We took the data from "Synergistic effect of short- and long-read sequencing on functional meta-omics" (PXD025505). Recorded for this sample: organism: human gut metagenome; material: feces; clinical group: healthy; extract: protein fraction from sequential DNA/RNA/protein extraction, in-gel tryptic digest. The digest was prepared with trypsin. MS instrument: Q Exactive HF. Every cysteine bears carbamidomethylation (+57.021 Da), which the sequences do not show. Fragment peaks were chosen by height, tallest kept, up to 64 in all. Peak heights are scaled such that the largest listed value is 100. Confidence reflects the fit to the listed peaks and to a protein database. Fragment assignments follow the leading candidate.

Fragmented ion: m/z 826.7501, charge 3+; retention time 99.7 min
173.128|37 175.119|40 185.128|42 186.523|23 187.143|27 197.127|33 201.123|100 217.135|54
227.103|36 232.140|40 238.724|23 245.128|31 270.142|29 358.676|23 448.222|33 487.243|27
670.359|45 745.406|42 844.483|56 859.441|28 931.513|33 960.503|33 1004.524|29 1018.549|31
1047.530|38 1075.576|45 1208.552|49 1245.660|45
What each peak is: {"y1 +R": 175.12, "y2 +G": 232.14, "y4 +TD": 448.22, "y7 +ALI": 745.41, "y8 +V": 844.48, "y9 +S": 931.51, "y10 +S": 1018.55, "y11 +G": 1075.58, "y13 +GL": 1245.66}
Rank 1: EM[Oxidation]LNPTSAIAGMGLGSSVALITDGR as its M+1 isotope (prob. 45%); or EMLNPTSAIAGM[Oxidation]GLGSSVALITDGR as its M+1 isotope (prob. 35%); or EM[Oxidation]LN[Deamidated]PTSAIAGMGLGSSVALITDGR (prob. 5%)
Precursor neutral mass: 2477.228 Da (M+1 peak)